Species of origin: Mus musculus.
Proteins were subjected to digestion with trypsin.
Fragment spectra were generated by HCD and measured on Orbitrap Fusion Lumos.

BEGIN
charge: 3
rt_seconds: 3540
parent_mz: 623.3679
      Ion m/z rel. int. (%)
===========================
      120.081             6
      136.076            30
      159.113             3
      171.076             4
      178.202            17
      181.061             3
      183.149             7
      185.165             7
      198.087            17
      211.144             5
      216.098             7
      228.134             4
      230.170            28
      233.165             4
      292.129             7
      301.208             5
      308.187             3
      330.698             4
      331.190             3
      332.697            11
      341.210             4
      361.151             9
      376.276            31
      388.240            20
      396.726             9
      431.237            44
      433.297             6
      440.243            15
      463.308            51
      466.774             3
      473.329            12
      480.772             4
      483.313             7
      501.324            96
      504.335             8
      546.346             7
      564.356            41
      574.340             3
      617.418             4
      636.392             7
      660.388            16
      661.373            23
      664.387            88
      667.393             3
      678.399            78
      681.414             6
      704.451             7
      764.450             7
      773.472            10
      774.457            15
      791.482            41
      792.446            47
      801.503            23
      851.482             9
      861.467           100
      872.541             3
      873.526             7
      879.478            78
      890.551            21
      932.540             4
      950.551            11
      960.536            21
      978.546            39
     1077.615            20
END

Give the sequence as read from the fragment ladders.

The precursor ion at m/z 623.3679 carries charge 3+, so its neutral mass is 1867.082 Da.

Here is the y series, read from the C-terminus and starting from water plus a proton (19.018):
y1 376.276: +357.258 = K(+229.16)
y2 463.308: +87.032 = S
y3 564.356: +101.048 = T
y4 678.399: +114.043 = N
y5 791.482: +113.083 = L/I
y6 890.551: +99.069 = V
From the final y ion to the whole peptide (MH+): 977.54 = a stretch of undetermined residues

The b ions, taken from the N-terminus, build up from a proton (1.007):
b1 301.208: +300.201 = A with the terminal +229.16
b2 388.240: +87.032 = S
b3 501.324: +113.084 = L/I
b4 664.387: +163.063 = Y
b5 792.446: +128.059 = Q
b6 879.478: +87.032 = S
b7 978.546: +99.068 = V
b8 1077.615: +99.069 = V

Spectrum assigned to [+229.1629]-ASIYQSVVINTSK[+229.1629] (calc. 1867.082 Da). Note that the steps do not separate L from I.

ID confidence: 0.99
Fragment ions:
376.276,y1
463.308,y2
564.356,y3
678.399,y4
791.482,y5
890.551,y6
301.208,b1
388.240,b2
501.324,b3
664.387,b4
792.446,b5
879.478,b6
978.546,b7
1077.615,b8
546.346,y3-H2O
660.388,y4-H2O
661.373,y4-NH3
330.698,y4-H2O++
331.190,y4-NH3++
773.472,y5-H2O
774.457,y5-NH3
872.541,y6-H2O
873.526,y6-NH3
483.313,b3-H2O
861.467,b6-H2O
960.536,b7-H2O
473.329,a3
636.392,a4
764.450,a5
851.482,a6
950.551,a7
198.087,int(QS-H2O)
216.098,int(QS)
228.134,int(IN)
292.129,int(YQ)
136.076,imm. Y
230.170,tag ion